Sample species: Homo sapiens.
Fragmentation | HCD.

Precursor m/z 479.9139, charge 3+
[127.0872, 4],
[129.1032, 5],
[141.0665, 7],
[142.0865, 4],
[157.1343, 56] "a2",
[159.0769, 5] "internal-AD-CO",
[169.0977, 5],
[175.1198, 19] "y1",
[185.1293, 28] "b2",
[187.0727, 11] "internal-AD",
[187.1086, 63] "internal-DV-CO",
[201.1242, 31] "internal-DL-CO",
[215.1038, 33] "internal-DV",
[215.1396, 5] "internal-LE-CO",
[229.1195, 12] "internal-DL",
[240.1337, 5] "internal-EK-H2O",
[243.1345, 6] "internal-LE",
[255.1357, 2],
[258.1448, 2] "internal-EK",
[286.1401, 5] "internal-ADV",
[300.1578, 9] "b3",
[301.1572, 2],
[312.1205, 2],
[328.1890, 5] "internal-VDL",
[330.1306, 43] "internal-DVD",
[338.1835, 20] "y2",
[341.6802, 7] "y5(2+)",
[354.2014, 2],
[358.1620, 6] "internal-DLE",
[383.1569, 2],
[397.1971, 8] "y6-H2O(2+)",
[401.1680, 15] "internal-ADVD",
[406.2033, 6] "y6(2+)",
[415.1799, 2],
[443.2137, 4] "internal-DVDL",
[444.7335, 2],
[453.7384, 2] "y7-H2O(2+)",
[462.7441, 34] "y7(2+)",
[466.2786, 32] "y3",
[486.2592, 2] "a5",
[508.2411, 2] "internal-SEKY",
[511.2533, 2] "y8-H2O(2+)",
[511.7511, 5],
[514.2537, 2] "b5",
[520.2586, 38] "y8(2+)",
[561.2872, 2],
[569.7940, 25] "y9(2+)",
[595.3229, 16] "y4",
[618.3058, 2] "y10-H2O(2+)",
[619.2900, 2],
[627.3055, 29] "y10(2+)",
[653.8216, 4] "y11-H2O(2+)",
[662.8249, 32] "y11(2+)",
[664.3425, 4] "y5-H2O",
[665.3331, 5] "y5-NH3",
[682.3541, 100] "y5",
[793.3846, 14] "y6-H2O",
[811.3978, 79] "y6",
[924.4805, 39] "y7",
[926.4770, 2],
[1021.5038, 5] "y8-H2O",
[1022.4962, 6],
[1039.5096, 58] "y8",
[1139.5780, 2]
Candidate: IADVDLESEKYR, probability 99%
Calculated monoisotopic mass: 1436.7147 Da | Mass error: +3.6 ppm | Neutral mass: 1436.720 Da | Order taken from the database: none